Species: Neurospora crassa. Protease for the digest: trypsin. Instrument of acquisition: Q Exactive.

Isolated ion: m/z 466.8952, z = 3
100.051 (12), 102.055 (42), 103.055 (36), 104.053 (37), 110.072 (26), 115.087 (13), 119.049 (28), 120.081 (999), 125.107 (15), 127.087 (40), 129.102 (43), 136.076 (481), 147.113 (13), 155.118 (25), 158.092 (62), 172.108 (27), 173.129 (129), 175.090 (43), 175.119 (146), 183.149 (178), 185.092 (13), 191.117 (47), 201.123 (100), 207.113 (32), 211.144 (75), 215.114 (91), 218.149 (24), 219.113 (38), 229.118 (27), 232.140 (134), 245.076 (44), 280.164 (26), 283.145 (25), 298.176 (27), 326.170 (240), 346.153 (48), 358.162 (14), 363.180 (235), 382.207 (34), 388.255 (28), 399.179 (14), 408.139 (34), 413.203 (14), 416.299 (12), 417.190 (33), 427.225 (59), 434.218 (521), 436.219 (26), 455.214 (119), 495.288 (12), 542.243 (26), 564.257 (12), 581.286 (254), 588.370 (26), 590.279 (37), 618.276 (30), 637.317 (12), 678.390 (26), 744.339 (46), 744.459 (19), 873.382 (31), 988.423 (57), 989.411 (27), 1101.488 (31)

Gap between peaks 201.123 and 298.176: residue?
That is a gap of 97.053, so it matches proline (P) (residue mass 97.053).

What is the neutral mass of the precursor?
M = (m/z − 1.00728) × 3 = 1397.664 Da.

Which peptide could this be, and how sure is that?
LSPLDEYFAMGR [0.99]

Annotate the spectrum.
175.119: y1
232.140: y2
363.180: y3
434.218: y4
581.286: y5
873.382: y7
988.423: y8
201.123: b2
298.176: b3
158.092: y1-NH3
215.114: y2-NH3
346.153: y3-NH3
417.190: y4-NH3
564.257: y5-NH3
542.243: y9-H2O++
280.164: b3-H2O
637.317: b6-H2O
173.129: a2
183.149: internal-PL-CO
185.092: internal-SP
191.117: internal-FA-CO
211.144: internal-PL
219.113: internal-FA
229.118: internal-LD
245.076: internal-DE
326.170: internal-PLD
358.162: internal-LDE
408.139: internal-DEY
413.203: internal-SPLD
455.214: internal-PLDE
618.276: internal-PLDEY
102.055: imm(E)
104.053: imm(M)
120.081: imm(F)
136.076: imm(Y)

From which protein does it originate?
5-methyltetrahydropteroyltriglutamate--homocysteine S-methyltransferase (met-8, Q1K5P6), residues 88 to 99.

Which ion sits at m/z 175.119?
The ion observed at m/z 175.119 is y1. It represents the last residue (R), charge 1+.

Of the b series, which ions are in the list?
b2 and b3.